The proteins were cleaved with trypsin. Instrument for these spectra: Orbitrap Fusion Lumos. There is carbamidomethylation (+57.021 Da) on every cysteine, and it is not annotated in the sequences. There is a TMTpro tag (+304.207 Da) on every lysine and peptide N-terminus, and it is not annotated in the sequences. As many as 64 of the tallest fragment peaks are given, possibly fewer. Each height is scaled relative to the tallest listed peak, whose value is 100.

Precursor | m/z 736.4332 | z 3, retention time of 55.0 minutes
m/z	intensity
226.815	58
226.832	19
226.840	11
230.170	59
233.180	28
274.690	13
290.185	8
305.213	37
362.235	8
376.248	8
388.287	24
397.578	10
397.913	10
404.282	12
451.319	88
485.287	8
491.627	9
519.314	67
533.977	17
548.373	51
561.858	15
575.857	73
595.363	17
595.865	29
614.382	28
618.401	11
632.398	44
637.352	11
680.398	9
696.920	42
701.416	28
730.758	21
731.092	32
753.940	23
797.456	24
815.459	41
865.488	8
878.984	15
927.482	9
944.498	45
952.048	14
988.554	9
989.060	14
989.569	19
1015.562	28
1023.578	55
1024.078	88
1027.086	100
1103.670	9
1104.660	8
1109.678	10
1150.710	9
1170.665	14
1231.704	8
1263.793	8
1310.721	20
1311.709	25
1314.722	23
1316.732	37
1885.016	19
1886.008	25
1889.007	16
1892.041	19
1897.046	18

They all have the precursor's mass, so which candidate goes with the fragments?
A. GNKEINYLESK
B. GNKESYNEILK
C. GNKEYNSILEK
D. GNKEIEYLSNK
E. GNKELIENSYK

Choose E, GNKELIENSYK. Count of matched b and y ions: 7 for A, 5 for B, 6 for C, 7 for D and 16 for E.

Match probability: 0.99
Labelled peaks:
m/z 305.213: tag ion
m/z 362.235: b1
m/z 451.319: y1
m/z 519.314: b4++
m/z 575.857: b5++
m/z 614.382: y2
m/z 632.398: b6++
m/z 696.920: b7++
m/z 701.416: y3
m/z 730.758: p-NH3+++
m/z 731.092: p-NH3+++ 13C
m/z 753.940: b8++
m/z 797.456: b9++
m/z 815.459: y4
m/z 878.984: b10++
m/z 944.498: y5
m/z 1150.710: b5
m/z 1170.665: y7
m/z 1263.793: b6